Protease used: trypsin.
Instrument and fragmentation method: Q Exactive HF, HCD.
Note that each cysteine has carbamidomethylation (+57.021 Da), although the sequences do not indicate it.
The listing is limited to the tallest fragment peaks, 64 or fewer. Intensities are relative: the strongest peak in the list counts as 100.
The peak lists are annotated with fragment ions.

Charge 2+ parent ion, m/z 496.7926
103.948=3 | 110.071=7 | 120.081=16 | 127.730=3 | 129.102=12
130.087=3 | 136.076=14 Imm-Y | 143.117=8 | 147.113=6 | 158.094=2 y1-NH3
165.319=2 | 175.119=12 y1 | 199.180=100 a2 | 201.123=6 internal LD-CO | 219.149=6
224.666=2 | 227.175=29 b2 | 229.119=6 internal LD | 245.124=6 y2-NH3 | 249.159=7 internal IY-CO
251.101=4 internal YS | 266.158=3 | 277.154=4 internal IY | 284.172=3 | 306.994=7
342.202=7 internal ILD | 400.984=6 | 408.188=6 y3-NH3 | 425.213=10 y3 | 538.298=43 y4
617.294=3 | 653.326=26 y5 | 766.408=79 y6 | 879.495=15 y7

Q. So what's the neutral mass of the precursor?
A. 991.571 Da, i.e. (m/z − 1.00728) × 2.

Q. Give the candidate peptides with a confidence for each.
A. IILDIYSR [almost certain, 99%]

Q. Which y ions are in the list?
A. y1, y3, y4, y5, y6 and y7.

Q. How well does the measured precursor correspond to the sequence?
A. Expected m/z 496.7924; deviation +0.4 ppm.

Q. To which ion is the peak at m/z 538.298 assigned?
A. It is y4 at m/z 538.298: the last 4 residues (IYSR), charge 1+.

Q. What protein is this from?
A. Uncharacterized protein (H312_02877, A0A059EXT2), residues 256 to 263.